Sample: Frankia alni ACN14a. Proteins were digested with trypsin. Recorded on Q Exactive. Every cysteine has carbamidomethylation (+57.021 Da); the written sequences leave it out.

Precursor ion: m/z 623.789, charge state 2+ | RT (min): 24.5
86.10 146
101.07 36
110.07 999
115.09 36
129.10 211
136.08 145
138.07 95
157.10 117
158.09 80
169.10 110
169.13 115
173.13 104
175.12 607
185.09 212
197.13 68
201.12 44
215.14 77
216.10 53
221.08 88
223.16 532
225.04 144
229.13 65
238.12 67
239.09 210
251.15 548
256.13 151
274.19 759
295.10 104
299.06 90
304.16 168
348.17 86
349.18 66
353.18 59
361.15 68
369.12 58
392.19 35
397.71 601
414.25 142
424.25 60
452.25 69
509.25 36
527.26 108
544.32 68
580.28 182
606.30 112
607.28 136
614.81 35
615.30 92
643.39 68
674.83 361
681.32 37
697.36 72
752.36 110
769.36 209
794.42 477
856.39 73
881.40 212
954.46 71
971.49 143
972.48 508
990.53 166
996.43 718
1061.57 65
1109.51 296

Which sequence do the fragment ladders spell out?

Precursor (2+) at m/z 623.789: neutral mass 1245.563 Da.

y-ion ladder, read starting at the C-terminus, from H2O plus a proton (19.018):
y1 175.12: +156.10 = R
y2 304.16: +129.04 = E
y(n) 681.32: +377.16 = unidentified residues
y(n) 752.36: +71.04 = A
y(n) 881.40: +129.04 = E
y(n) 996.43: +115.03 = D
y(n) 1109.51: +113.08 = L/I
Remaining mass between the last y ion and MH+: 137.06 = H

Combined: HLDEA<377.16>ER. These steps give only the mass of each gap. Each L may be isoleucine.

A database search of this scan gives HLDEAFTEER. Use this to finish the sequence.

FTE accounts for the 377.16 gap (calc. 377.159).
Whole peptide: calculated 1245.563 Da, measured 1245.563.

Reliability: 99%
Identified fragments: 86.10 imm(L/I), 110.07 imm(H), 158.09 y1-NH3, 175.12 y1, 223.16 a2, 251.15 b2, 304.16 y2, 348.17 b3-H2O, 681.32 y5, 752.36 y6, 881.40 y7, 996.43 y8, 1109.51 y9